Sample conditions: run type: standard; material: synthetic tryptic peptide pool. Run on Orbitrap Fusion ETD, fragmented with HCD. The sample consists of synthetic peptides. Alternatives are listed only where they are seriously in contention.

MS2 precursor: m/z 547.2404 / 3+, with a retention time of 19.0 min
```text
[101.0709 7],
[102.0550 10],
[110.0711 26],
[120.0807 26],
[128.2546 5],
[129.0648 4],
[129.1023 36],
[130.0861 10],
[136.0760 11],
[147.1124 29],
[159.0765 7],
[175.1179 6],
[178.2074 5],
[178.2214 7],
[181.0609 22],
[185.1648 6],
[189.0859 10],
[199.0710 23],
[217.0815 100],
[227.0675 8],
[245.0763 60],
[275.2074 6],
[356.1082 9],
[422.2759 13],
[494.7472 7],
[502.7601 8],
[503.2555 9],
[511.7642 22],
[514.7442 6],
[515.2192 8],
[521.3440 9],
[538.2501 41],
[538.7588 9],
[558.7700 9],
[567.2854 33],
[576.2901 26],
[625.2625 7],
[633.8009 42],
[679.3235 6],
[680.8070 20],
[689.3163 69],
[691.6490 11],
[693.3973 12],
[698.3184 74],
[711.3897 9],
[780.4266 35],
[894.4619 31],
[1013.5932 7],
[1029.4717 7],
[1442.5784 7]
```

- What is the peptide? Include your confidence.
  DEEDEQNSGDVFKK (confidence 99%)

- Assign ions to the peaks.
  217.08 -> a2, 698.32 -> y12++, 689.32 -> y12-H2O++, 245.08 -> b2, 633.80 -> y11++, 129.10 -> y1-H2O, 780.43 -> y7, 567.29 -> y10-H2O++, 894.46 -> y8, 147.11 -> y1, 576.29 -> y10++, 120.08 -> F immonium, 511.76 -> y9++, 422.28 -> y3, 693.40 -> y6, 102.06 -> E immonium, 130.09 -> y1-NH3, 521.34 -> y4, 356.11 -> b3-H2O, 503.26 -> y9-NH3++, 227.07 -> b2-H2O, 502.76 -> y9-H2O++, 101.07 -> Q immonium, 275.21 -> y2